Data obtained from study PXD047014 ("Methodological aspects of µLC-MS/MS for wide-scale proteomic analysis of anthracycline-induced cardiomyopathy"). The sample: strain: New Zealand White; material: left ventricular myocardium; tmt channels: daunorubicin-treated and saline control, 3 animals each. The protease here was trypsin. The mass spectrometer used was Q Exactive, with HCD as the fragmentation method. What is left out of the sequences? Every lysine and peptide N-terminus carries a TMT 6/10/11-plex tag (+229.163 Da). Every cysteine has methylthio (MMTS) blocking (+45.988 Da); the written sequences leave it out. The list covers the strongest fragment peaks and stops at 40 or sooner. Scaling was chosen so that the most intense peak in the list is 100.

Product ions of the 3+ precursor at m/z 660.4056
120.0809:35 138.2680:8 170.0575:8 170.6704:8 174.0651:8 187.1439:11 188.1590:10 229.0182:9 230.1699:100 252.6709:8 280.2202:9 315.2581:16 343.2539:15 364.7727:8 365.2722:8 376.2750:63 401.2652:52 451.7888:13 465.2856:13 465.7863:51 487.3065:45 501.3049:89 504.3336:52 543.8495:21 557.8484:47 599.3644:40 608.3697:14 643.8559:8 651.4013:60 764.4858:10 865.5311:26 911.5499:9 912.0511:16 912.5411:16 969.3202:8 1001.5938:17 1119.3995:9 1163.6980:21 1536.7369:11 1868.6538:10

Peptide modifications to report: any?
Nope.

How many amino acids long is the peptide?
Residues: 11.

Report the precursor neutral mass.
1978.195 Da. Working: subtract the proton mass 1.00728 from the m/z, then multiply by 3.

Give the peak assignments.
- y(1), 376.2750
- y(2), 504.3336
- y(2)(2+), 252.6709
- y(3), 651.4013
- y(4), 764.4858
- y(5), 865.5311
- b(3)(2+), 401.2652
- b(4)(2+), 465.7863
- b(5), 1001.5938
- b(5)(2+), 501.3049
- b(6)(2+), 557.8484
- b(7)(2+), 608.3697
- y(2)-NH3, 487.3065
- b(7)-H2O(2+), 599.3644
- imm F, 120.0809
- intact tag, 230.1699

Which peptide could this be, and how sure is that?
KVDEAITLFQK [90%]

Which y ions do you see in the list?
y1, y2, y3, y4 and y5.

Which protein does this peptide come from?
Valine--tRNA ligase (VARS1, G1TWP4), residues 1210 to 1220.

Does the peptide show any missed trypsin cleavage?
1 skipped, after K1.

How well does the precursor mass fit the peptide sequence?
The m/z should be 660.4097 in theory, so the error is -6.1 ppm.